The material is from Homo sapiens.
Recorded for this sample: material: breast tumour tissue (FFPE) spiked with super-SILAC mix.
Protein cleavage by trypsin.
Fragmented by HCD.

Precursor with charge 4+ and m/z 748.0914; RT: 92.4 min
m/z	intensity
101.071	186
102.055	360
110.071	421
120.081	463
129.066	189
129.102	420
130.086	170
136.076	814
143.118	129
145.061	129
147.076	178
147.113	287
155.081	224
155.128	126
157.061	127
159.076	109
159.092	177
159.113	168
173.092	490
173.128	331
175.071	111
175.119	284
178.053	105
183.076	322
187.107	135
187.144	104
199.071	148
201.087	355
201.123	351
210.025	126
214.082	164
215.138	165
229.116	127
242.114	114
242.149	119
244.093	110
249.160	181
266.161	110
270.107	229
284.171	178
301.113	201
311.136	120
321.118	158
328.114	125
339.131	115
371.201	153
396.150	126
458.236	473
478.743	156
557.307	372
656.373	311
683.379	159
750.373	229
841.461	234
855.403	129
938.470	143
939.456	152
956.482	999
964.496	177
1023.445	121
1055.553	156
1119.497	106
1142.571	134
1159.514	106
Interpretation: EASSGGGGSSSNFHIN(+0.98)VEESVDGQVVSSHK
Chance of being right: 0.50
Alternatives: EASSGGGGSSSN(+0.98)FHINVEESVDGQVVSSHK - 0.35; EASSGGGGSSSNFHINVEESVDGQVVSSHK picked at isotope +1 - 0.05
Precursor neutral mass: 2988.336 Da
Interpreted peaks under the best match:
imm Q	101.071
a1	102.055
imm H	110.071
imm F	120.081
y1-18	129.102
y1-17	130.086
int SG	145.061
int SS-28	147.076
y1	147.113
int SS-18	157.061
int AS	159.076
int SV-28	159.113
a2	173.092
int SS	175.071
b2-18	183.076
int SV	187.107
b2	201.087
int IN(+0.98)-28	201.123
int IN(+0.98)	229.116
y2-18	266.161
b3-18	270.107
y2	284.171
int DGQ	301.113
y3	371.201
y4	458.236
y9(2+)	478.743
y5	557.307
y6	656.373
y14(2+)	750.373
y8	841.461
y9-18	938.470
y9-17	939.456
y9	956.482
y10	1055.553
y11	1142.571